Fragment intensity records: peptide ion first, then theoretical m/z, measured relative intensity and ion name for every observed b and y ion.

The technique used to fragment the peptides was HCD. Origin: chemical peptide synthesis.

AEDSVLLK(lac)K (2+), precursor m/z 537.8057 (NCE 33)
147.113 28 y(1)
201.087 76 b(2)
316.114 19 b(3)
347.229 82 y(2)
403.146 9 b(4)
460.313 62 y(3)
502.214 2 b(5)
573.397 87 y(4)
615.298 3 b(6)
672.465 23 y(5)
759.497 32 y(6)
874.524 100 y(7)
1003.567 6 y(8)

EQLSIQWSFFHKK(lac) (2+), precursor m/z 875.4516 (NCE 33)
110.071 1 immonium H
219.134 2 y(1)
258.108 2 b(2)
371.193 17 b(3)
458.225 100 b(4)
571.309 75 b(5)
699.367 17 b(6)
702.341 1 b(11)(2+)
865.457 4 y(6)
885.446 4 b(7)
972.479 2 b(8)

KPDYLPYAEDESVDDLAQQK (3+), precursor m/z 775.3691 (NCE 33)
147.113 15 y(1)
226.155 9 b(2)
275.171 20 y(2)
341.182 5 b(3)
357.695 14 b(6)(2+)
403.230 17 y(3)
439.226 5 b(7)(2+)
474.267 45 y(4)
474.745 6 b(8)(2+)
504.245 9 b(4)
539.266 5 b(9)(2+)
587.351 25 y(5)
596.780 4 b(10)(2+)
617.329 98 b(5)
661.301 4 b(11)(2+)
702.378 33 y(6)
714.382 9 b(6)
817.405 100 y(7)
877.445 60 b(7)
916.473 41 y(8)
948.483 45 b(8)
1003.505 44 y(9)
1077.525 20 b(9)
1132.548 9 y(10)
1192.552 21 b(10)
1247.575 16 y(11)
1321.595 9 b(11)
1376.618 4 y(12)
1408.627 8 b(12)

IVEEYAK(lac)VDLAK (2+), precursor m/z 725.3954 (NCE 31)
147.113 100 y(1)
213.160 80 b(2)
218.150 41 y(2)
331.234 13 y(3)
342.202 26 b(3)
408.745 2 y(7)(2+)
446.261 35 y(4)
453.234 9 b(7)(2+)
471.245 13 b(4)
490.277 11 y(8)(2+)
545.329 41 y(5)
652.343 4 b(11)(2+)
705.345 2 b(6)
745.445 26 y(6)
816.483 31 y(7)
905.461 15 b(7)
979.546 37 y(8)
1108.589 42 y(9)
1119.557 1 b(9)
1232.641 2 b(10)
1237.631 81 y(10)
1336.699 1 y(11)